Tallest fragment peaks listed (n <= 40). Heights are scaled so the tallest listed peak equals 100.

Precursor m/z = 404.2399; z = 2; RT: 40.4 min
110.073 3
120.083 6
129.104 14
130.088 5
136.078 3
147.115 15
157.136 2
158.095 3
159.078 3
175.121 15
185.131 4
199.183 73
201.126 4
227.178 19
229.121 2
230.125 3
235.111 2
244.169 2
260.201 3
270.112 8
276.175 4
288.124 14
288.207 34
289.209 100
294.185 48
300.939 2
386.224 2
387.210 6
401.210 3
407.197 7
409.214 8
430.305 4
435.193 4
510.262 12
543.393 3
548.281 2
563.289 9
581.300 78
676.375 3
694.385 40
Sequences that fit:
1) ILATDFK: 0.99
Modifications: none | Chemical formula: C38H62N8O11 | Bonds covered: 6 of 6 | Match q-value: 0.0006 | Observed mass: 806.465 Da
Peaks accounted for:
110.073 3 unknown
120.083 6 immonium F
129.104 14 y1-H2O
130.088 5 y1-NH3
136.078 3 unknown
147.115 15 y1
157.136 2 internal-LA-CO
158.095 3 unknown
159.078 3 unknown
175.121 15 unknown
185.131 4 internal-LA
199.183 73 a2
201.126 4 unknown
227.178 19 b2
229.121 2 unknown
230.125 3 unknown
235.111 2 unknown
244.169 2 unknown
260.201 3 unknown
270.112 8 internal-ATD-H2O
276.175 4 y2-H2O
288.124 14 internal-ATD
288.207 34 unknown
289.209 100 unknown
294.185 48 y2
300.939 2 unknown
386.224 2 unknown
387.210 6 unknown
401.210 3 internal-LATD
407.197 7 unknown
409.214 8 y3
430.305 4 unknown
435.193 4 internal-ATDF
510.262 12 y4
543.393 3 unknown
548.281 2 unknown
563.289 9 y5-H2O
581.300 78 y5
676.375 3 y6-H2O
694.385 40 y6

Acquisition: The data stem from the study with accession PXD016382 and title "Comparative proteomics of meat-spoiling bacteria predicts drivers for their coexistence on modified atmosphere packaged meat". The sample: material: bacterial cells; medium: meat simulation medium; time: exponential growth phase. The proteins underwent trypsin digestion. Tandem mass spectra were obtained on Q Exactive HF-X by means of HCD fragmentation.